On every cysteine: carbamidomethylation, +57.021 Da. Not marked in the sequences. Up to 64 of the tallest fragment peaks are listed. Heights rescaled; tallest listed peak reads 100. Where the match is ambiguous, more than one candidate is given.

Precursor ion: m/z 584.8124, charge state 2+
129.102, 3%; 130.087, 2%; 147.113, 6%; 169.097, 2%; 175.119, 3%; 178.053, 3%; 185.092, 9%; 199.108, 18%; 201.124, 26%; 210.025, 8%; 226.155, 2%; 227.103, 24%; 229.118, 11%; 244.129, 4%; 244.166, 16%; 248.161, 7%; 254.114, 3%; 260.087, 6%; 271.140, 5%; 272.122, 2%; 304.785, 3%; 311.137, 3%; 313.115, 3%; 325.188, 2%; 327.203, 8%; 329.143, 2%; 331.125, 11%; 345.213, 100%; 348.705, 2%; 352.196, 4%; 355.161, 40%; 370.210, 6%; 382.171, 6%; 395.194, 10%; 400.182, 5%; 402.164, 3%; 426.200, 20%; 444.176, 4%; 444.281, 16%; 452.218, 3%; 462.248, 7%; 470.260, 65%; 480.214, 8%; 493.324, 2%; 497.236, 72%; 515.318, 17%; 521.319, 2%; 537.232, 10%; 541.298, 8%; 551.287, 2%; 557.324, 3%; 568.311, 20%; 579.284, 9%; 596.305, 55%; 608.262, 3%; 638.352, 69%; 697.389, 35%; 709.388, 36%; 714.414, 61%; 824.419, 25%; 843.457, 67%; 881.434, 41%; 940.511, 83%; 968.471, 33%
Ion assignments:
147.113	y1 +K
248.161	y2 +T
345.213	y3 +P
444.281	y4 +V
515.318	y5 +A
714.414	y7 +QA
843.457	y8 +E
940.511	y9 +P
229.118	b2 +VE
824.419	b8
129.102	y1-H2O
130.087	y1-NH3
327.203	y3-H2O
697.389	y7-NH3
348.705	y7-H2O++
462.248	y9-NH3++
201.124	a2
199.108	int(PT)
227.103	int(EP)
271.140	int(QAA)
311.137	int(EQA-H2O)
329.143	int(EQA)
355.161	int(PEQ)
370.210	int(QAAV)
400.182	int(EQAA)
426.200	int(PEQA)
497.236	int(PEQAA)
596.305	int(PEQAAV)
Proposed peptides: {"VEPEQAAVPTK": 0.99}
Molecular formula: C51H85N13O18
Theoretical neutral mass: 1167.6136 Da
Error: -2.8 ppm
Backbone bonds with an ion: 8 of 10
Source protein: Mitochondrial pyruvate carrier (CHLRE_02g113100v5, A8I311)
Species: Chlamydomonas reinhardtii
Measured neutral mass: 1167.610 Da

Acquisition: Sample species: Chlamydomonas reinhardtii. The sample: material: isolated lipid droplets; treatment: nitrogen starvation; genotype: abhd1-2 knockout. Proteolytic enzyme: trypsin. Instrument = Q Exactive HF.